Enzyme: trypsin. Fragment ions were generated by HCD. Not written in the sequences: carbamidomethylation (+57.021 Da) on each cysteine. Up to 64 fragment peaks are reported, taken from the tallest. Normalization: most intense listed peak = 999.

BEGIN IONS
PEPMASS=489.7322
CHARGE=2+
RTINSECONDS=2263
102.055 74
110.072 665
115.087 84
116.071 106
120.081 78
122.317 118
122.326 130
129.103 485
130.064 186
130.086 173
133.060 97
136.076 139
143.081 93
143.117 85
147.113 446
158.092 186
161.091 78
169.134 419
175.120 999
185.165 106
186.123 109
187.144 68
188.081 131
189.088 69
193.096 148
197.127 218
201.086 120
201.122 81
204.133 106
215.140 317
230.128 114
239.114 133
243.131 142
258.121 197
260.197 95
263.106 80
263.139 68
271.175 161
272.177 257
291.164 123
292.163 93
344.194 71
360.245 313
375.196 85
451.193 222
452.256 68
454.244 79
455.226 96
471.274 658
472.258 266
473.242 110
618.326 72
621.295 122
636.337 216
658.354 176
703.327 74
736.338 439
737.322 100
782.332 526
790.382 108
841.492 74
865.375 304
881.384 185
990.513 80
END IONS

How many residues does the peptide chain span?
The peptide is 9 residues long.

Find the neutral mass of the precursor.
Using (m/z − 1.00728) × 2, the mass is 977.450 Da.

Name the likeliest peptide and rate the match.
{"IEDGICSGK": "99%"}

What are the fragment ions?
102.055 imm E | 129.103 y1-H2O | 130.086 y1-NH3 | 147.113 y1 | 186.123 y2-H2O | 204.133 y2 | 215.140 a2 | 243.131 b2 | 291.164 y3 | 451.193 y4 | 621.295 y6 | 736.338 y7 | 865.375 y8

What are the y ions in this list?
y1, y2, y3, y4, y6, y7 and y8.

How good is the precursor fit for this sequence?
The m/z should be 489.7317 in theory, so the error is +1.1 ppm.

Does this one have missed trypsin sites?
None.

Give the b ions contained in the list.
b2.